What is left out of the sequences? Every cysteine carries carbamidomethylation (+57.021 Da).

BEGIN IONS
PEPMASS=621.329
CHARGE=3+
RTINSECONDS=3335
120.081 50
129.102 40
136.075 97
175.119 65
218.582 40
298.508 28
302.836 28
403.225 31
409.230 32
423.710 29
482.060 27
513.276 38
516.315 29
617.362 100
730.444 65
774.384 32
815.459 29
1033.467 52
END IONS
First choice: QRLDYDQGGVITIIDR
Match probability: 90%
PTMs: none
Molecular formula: C80H132N24O27
Calculated mass: 1860.9694 Da
Intensity explained: 59%
Bond coverage: 7 of 15
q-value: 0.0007
Species: Planoprotostelium fungivorum
Precursor neutral mass: 1860.965 Da
Marked peaks:
- 617.36: y5
- 136.08: immonium Y
- 175.12: y1
- 730.44: y6
- 1033.47: b9
- 513.28: b4
- 403.23: y3
- 516.32: y4

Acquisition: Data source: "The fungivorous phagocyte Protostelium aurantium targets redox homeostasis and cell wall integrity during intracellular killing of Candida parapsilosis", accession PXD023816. Organisms in this study: Lodderomyces parapsilosis and Planoprotostelium fungivorum. Sample conditions: material: amoeba trophozoite cytoplasmic granules; medium: 2 mM phosphate buffer with Candida parapsilosis as food; extract: 2% acetic acid extract of membrane pellet, 10 kDa concentrated. Protease: trypsin. Analysis was carried out on Q Exactive HF.